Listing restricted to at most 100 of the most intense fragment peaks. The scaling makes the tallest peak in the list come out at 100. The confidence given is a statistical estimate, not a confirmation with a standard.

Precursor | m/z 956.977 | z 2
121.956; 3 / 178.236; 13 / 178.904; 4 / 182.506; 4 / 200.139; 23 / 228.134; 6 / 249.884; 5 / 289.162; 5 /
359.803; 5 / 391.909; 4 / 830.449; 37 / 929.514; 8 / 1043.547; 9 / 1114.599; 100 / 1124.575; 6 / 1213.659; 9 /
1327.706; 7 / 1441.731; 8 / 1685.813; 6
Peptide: NIDENNVANVSNININR, confident
Formula: C77H129N27O30; Monoisotopic mass: 1911.9399 Da; Share of listed intensity explained: 84%; Cleavages seen: 9 of 16; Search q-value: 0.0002; Source protein: Pericentriolar material 1 protein C-terminal domain-containing protein (LOC113508391, A0A7E5X459); Taxon: Trichoplusia ni; Order not fixed by the main ion series: N1-I2, D3-E4, S11-I15, N16-R17
Fragment annotation:
y2 +NR 289.162
y7 830.449
y8 +V 929.514
y9 +N 1043.547
y10 +A 1114.599
y11 +V 1213.659
y12 +N 1327.706
y13 +N 1441.731
y15 +DE 1685.813
b2 +NI 228.134
a2 200.139

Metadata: The study covers Spodoptera frugiperda and Trichoplusia ni. Recorded for this sample: strain: High Five; material: cells; extract: tryptic peptides, high pH reversed-phase prefractionated; method: MaxQuant Andromeda peak list, HCD FTMS. Proteolysis: trypsin. The software merged each recognised isotope cluster into one peak at charge 1.